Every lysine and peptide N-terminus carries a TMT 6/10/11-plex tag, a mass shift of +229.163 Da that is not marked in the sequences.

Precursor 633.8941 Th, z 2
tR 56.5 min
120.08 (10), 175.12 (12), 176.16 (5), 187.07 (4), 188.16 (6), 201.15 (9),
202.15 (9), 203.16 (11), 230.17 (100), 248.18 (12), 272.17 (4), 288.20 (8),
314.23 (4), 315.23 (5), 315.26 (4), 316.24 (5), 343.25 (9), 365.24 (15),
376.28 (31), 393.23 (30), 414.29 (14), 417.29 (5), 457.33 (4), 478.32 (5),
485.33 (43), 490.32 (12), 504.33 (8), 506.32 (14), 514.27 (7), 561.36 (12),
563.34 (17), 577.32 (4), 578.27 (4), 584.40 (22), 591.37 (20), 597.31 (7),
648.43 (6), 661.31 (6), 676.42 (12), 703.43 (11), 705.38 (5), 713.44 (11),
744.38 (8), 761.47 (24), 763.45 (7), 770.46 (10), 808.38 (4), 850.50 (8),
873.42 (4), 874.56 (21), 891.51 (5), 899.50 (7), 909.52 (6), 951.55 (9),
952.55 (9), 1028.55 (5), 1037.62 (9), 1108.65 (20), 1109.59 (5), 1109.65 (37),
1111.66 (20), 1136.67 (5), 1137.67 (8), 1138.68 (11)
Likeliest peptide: YLGLSQK
Est. probability: 0.99
Formula: C53[13C]8H101N11[15N]2O15
Calculated monoisotopic mass: 1265.7749 Da
Precursor mass error: -1.0 ppm
Explained intensity: 40%
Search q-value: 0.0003
Stretches of unproven order: none
Peak assignments:
120.08 (10) (unassigned), 175.12 (12) (unassigned), 176.16 (5) (unassigned), 187.07 (4) (unassigned), 188.16 (6) (unassigned), 201.15 (9) (unassigned),
202.15 (9) (unassigned), 203.16 (11) (unassigned), 230.17 (100) (cleaved tag), 248.18 (12) (unassigned), 272.17 (4) (unassigned), 288.20 (8) (unassigned),
314.23 (4) (unassigned), 315.23 (5) (unassigned), 315.26 (4) (unassigned), 316.24 (5) (unassigned), 343.25 (9) (unassigned), 365.24 (15) (a1),
376.28 (31) (y1), 393.23 (30) (b1), 414.29 (14) (unassigned), 417.29 (5) (unassigned), 457.33 (4) (unassigned), 478.32 (5) (a2),
485.33 (43) (unassigned), 490.32 (12) (unassigned), 504.33 (8) (y2), 506.32 (14) (b2), 514.27 (7) (unassigned), 561.36 (12) (unassigned),
563.34 (17) (b3), 577.32 (4) (unassigned), 578.27 (4) (unassigned), 584.40 (22) (unassigned), 591.37 (20) (y3), 597.31 (7) (unassigned),
648.43 (6) (a4), 661.31 (6) (unassigned), 676.42 (12) (b4), 703.43 (11) (unassigned), 705.38 (5) (unassigned), 713.44 (11) (unassigned),
744.38 (8) (unassigned), 761.47 (24) (y5), 763.45 (7) (b5), 770.46 (10) (unassigned), 808.38 (4) (unassigned), 850.50 (8) (unassigned),
873.42 (4) (unassigned), 874.56 (21) (y6), 891.51 (5) (b6), 899.50 (7) (unassigned), 909.52 (6) (unassigned), 951.55 (9) (unassigned),
952.55 (9) (unassigned), 1028.55 (5) (unassigned), 1037.62 (9) (unassigned), 1108.65 (20) (unassigned), 1109.59 (5) (unassigned), 1109.65 (37) (unassigned),
1111.66 (20) (unassigned), 1136.67 (5) (unassigned), 1137.67 (8) (unassigned), 1138.68 (11) (unassigned)
Likely also present: IAAVEGEEFM(ox)QQM(ox)R, charge 3, m/z 633.97; its peaks: 175.12 -> y1; 414.29 -> b2; 485.33 -> b3; 578.27 -> y4; 584.40 -> b4; 713.44 -> b5; 770.46 -> b6; 899.50 -> b7; 1028.55 -> b8

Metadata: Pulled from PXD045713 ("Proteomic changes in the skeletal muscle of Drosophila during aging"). Species: Drosophila melanogaster. Sample details: run type: fraction series; strain: w1118; material: thorax (skeletal muscle), male; mixed conditions: age 1 week and 8 weeks; fraction: 10. Proteins were digested with trypsin. Recorded with HCD fragmentation (instrument: Orbitrap Fusion).